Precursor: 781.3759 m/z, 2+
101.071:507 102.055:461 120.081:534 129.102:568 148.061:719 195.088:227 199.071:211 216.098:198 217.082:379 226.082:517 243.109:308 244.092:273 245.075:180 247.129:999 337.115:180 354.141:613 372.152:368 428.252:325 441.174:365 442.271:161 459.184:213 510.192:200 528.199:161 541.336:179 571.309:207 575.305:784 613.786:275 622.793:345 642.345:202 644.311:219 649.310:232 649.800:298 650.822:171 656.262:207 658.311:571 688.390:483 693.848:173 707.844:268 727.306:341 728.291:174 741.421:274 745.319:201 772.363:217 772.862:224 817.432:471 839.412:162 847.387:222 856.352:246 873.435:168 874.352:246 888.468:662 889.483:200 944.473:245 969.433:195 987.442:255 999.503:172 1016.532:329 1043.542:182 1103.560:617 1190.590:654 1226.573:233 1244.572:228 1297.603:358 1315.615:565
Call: ENQSSQAELKEAVE (0.99)
Theoretical neutral mass: 1560.7267 Da; Error: +6.7 ppm; Intensity explained: 75%; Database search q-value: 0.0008; Order not fixed by the main ion series: E1-N2, K10-E11
Peak assignments:
imm(Q)	101.071
a1	102.055
y1	148.061
a2	216.098
b2-H2O	226.082
internal-NQ	243.109
b2	244.092
y2	247.129
b3-H2O	354.141
b3	372.152
internal-KEAV	428.252
b4-H2O	441.174
b4	459.184
y5	575.305
b11-H2O++	613.786
b11++	622.793
b12-H2O++	649.310
b12-NH3++	649.800
y12-H2O++	650.822
b6-H2O	656.262
b12++	658.311
y6	688.390
b13++	707.844
b7-H2O	727.306
b7-NH3	728.291
b7	745.319
precursor-H2O++	772.363
precursor-NH3++	772.862
y7	817.432
b8-H2O	856.352
b8	874.352
y8	888.468
b9-H2O	969.433
b9	987.442
y9-NH3	999.503
y9	1016.532
y10	1103.560
y11	1190.590
b11-H2O	1226.573
b11	1244.572
b12-H2O	1297.603
b12	1315.615

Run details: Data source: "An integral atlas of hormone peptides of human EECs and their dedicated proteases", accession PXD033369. Organism: Homo sapiens. Sample details: genotype: wild type. The peptides were not produced by a protease digestion step. The mass spectrometer was Orbitrap Exploris 480.